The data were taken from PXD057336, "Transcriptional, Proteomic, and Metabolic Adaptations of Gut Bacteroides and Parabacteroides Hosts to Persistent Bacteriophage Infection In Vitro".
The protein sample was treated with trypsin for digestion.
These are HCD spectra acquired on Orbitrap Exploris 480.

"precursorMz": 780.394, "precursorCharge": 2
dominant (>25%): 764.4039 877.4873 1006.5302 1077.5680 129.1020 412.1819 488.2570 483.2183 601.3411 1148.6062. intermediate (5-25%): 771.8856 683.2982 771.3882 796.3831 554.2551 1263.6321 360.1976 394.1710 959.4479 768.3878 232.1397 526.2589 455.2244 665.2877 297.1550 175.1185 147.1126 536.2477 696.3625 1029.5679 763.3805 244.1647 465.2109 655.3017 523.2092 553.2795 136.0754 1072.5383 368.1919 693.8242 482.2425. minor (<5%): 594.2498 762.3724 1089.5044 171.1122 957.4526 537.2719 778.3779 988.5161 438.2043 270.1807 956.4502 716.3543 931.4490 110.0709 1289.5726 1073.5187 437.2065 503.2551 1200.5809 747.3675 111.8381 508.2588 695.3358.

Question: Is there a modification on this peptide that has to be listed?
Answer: Yes, the peptide is modified: cyclisation to pyroglutamate on the N-terminus.

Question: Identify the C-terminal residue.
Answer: Arginine, symbol R.

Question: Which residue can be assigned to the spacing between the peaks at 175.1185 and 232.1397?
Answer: The gap amounts to 57.0212; the matching residue is glycine (G) at residue mass 57.0215.

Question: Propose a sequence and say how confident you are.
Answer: (-17.03)-QGKDAAEIYIQQGR, 99%

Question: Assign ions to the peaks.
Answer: {"175.12": "y1", "232.14": "y2", "360.20": "y3", "488.26": "y4", "601.34": "y5", "764.40": "y6", "877.49": "y7", "1006.53": "y8", "1077.57": "y9", "1148.61": "y10", "1263.63": "y11", "696.36": "y12 2+", "297.16": "b3", "412.18": "b4", "483.22": "b5", "554.26": "b6", "683.30": "b7", "796.38": "b8", "959.45": "b9", "1072.54": "b10", "1200.58": "b11", "988.52": "y8-H2O", "394.17": "b4-H2O", "465.21": "b5-H2O", "536.25": "b6-H2O", "665.29": "b7-H2O", "778.38": "b8-H2O", "455.22": "a5", "526.26": "a6", "655.30": "a7", "768.39": "a8", "931.45": "a9", "771.39": "p-H2O 2+", "771.89": "p-NH3 2+", "136.08": "imm(Y)"}

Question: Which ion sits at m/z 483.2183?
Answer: The ion at m/z 483.2183 is b5, corresponding to the first 5 residues (QGKDA), charge 1+.

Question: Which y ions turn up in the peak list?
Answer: y1, y2, y3, y4, y5, y6, y7, y8, y9, y10, y11 and y12.

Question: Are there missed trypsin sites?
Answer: Missed cleavages: 1; C-terminal to K3.

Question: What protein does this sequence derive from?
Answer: YqeY-like protein (HMPREF2531_04656, A0A139KTQ1, Bacteroides intestinalis), residues 61 to 74 (other genes whose proteins hold it: 1).